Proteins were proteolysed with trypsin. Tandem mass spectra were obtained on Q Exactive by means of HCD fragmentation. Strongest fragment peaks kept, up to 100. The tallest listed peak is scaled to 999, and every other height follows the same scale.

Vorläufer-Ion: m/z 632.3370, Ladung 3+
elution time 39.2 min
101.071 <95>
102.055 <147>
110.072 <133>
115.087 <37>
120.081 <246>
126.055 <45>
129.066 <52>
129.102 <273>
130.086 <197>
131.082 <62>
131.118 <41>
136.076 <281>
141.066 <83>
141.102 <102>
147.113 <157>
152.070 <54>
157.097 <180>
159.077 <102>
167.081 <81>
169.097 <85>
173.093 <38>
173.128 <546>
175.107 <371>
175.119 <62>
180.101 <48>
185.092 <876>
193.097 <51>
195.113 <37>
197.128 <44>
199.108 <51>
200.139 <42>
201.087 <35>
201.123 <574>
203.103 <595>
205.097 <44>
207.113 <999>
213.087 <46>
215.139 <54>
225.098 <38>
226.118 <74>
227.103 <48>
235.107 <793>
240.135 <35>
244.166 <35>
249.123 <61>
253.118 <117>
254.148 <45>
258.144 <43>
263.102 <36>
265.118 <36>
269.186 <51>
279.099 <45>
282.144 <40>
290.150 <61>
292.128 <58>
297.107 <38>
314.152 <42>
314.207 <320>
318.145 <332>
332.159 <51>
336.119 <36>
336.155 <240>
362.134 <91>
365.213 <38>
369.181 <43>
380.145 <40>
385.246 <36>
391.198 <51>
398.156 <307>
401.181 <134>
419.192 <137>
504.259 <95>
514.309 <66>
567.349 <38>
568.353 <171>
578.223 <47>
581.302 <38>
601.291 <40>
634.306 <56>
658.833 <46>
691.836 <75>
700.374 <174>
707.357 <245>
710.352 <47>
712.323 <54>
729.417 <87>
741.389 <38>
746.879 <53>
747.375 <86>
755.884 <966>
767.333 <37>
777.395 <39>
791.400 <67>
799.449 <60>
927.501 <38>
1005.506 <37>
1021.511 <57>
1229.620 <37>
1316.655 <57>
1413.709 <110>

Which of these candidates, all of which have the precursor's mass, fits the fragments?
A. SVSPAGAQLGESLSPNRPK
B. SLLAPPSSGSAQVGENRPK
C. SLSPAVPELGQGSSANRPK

(B)

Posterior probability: 99%
Marked peaks:
| m/z | ion |
|---|---|
| 147.113 | y1 |
| 244.166 | y2 |
| 514.309 | y4 |
| 700.374 | y6 |
| 799.449 | y7 |
| 927.501 | y8 |
| 1229.620 | y12 |
| 1316.655 | y13 |
| 658.833 | y13++ |
| 1413.709 | y14 |
| 707.357 | y14++ |
| 755.884 | y15++ |
| 791.400 | y16++ |
| 201.123 | b2 |
| 314.207 | b3 |
| 385.246 | b4 |
| 129.102 | y1-H2O |
| 130.086 | y1-NH3 |
| 746.879 | y15-H2O++ |
| 747.375 | y15-NH3++ |
| 173.128 | a2 |
| 282.144 | internal PPS |
| 101.071 | imm(Q) |
| 102.055 | imm(E) |